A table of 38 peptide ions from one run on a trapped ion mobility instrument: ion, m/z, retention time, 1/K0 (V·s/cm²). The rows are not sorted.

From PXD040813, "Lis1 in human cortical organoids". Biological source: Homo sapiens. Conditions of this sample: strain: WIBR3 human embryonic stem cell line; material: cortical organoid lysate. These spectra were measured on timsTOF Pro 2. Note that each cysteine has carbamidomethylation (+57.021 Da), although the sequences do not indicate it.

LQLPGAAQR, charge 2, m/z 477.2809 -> 1/K0 0.782, RT 27.4 min
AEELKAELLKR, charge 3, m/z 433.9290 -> 1/K0 0.739, RT 22.5 min
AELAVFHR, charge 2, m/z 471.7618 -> 1/K0 0.806, RT 23.9 min
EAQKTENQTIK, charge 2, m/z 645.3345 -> 1/K0 0.900, RT 2.7 min
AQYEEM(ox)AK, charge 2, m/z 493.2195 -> 1/K0 0.789, RT 15.7 min
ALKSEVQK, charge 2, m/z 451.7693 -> 1/K0 0.801, RT 3.6 min
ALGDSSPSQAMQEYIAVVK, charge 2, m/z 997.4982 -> 1/K0 1.153, RT 65.5 min
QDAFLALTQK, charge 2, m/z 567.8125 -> 1/K0 0.872, RT 46.3 min
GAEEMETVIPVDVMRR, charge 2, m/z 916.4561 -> 1/K0 1.113, RT 56.6 min
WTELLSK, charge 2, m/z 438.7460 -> 1/K0 0.756, RT 35.9 min
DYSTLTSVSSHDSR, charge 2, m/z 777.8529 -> 1/K0 1.027, RT 25.3 min
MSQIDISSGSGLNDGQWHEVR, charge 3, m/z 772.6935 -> 1/K0 0.897, RT 49.1 min
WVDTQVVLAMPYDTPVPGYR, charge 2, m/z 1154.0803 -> 1/K0 1.194, RT 77.8 min
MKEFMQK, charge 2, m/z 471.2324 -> 1/K0 0.806, RT 9.4 min
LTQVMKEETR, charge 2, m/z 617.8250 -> 1/K0 0.901, RT 11.0 min
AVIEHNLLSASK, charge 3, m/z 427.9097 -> 1/K0 0.701, RT 26.6 min
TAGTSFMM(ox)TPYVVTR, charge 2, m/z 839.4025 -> 1/K0 1.038, RT 52.0 min
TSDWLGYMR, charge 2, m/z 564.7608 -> 1/K0 0.845, RT 51.0 min
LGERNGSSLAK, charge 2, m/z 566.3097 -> 1/K0 0.884, RT 6.4 min
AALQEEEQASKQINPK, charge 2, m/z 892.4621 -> 1/K0 1.085, RT 23.2 min
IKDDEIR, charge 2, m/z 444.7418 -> 1/K0 0.796, RT 6.4 min
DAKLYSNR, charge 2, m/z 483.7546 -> 1/K0 0.809, RT 6.0 min
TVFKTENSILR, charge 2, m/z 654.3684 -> 1/K0 0.956, RT 31.4 min
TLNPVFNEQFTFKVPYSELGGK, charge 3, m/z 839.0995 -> 1/K0 0.892, RT 72.8 min
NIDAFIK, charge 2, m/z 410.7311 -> 1/K0 0.737, RT 37.3 min
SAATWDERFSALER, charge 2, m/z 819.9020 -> 1/K0 1.036, RT 46.3 min
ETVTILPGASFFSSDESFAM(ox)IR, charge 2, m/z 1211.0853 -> 1/K0 1.221, RT 86.2 min
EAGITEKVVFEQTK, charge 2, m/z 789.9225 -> 1/K0 1.024, RT 35.2 min
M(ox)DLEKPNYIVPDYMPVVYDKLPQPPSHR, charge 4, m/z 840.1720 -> 1/K0 0.979, RT 64.7 min
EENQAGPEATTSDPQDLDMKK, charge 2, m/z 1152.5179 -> 1/K0 1.148, RT 26.5 min
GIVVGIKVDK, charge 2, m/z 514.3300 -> 1/K0 0.849, RT 30.4 min
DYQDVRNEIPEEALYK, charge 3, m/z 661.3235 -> 1/K0 0.843, RT 51.2 min
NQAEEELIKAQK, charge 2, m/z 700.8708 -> 1/K0 0.972, RT 19.1 min
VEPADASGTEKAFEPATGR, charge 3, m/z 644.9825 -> 1/K0 0.869, RT 31.3 min
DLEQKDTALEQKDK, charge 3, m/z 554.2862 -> 1/K0 0.814, RT 11.9 min
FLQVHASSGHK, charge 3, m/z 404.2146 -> 1/K0 0.690, RT 8.4 min
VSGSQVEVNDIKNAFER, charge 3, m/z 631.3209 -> 1/K0 0.848, RT 46.0 min
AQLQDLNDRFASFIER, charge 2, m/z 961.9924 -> 1/K0 1.108, RT 61.7 min